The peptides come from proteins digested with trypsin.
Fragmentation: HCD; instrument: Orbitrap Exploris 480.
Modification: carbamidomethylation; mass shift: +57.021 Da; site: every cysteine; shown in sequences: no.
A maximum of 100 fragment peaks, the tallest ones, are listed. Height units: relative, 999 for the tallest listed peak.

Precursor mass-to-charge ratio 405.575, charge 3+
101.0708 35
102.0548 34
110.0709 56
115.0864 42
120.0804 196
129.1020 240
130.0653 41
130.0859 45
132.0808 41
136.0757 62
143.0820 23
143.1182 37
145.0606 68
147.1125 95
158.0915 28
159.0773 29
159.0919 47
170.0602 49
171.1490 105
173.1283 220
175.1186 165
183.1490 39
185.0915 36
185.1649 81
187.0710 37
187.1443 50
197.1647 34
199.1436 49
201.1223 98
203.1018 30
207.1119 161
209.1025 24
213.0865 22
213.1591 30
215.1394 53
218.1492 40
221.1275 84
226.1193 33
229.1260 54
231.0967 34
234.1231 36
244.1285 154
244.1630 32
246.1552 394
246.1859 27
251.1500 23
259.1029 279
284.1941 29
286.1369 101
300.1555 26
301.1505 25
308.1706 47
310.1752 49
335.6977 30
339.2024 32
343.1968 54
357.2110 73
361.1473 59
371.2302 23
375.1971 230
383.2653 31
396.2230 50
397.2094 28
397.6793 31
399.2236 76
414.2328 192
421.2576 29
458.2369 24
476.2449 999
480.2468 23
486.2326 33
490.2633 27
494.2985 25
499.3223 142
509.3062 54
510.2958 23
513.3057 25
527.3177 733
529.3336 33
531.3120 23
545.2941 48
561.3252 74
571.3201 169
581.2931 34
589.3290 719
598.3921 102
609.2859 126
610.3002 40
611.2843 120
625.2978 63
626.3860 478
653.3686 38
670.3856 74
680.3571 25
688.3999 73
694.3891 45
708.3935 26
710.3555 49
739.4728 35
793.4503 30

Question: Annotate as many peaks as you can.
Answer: 175.1186 -> y1, 246.1552 -> y2, 375.1971 -> y3, 476.2449 -> y4, 589.3290 -> y5, 688.3999 -> y6, 244.1285 -> b2, 357.2110 -> b3, 414.2328 -> b4, 527.3177 -> b5, 626.3860 -> b6, 739.4728 -> b7, 158.0915 -> y1-17, 229.1260 -> y2-17, 458.2369 -> y4-18, 571.3201 -> y5-18, 670.3856 -> y6-18, 335.6977 -> y6-18^2, 226.1193 -> b2-18, 339.2024 -> b3-18, 396.2230 -> b4-18, 397.2094 -> b4-17, 509.3062 -> b5-18, 510.2958 -> b5-17, 499.3223 -> a5, 598.3921 -> a6, 185.1649 -> int(IV-28), 187.1443 -> int(LT-28), 203.1018 -> int(TE-28), 213.0865 -> int(TE-18), 213.1591 -> int(IV), 215.1394 -> int(LT), 231.0967 -> int(TE), 284.1941 -> int(LGI), 286.1369 -> int(DLG), 383.2653 -> int(LGIV), 399.2236 -> int(DLGI), 102.0548 -> imm(E)

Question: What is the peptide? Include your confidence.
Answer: KDLGIVLTEAR (0.99)
Looks chimeric with: VAHIIADAIYK [z=3] - 147.1125 -> y1, 308.1706 -> b3, 310.1752 -> y2, 421.2576 -> b4, 494.2985 -> y4, 680.3571 -> y6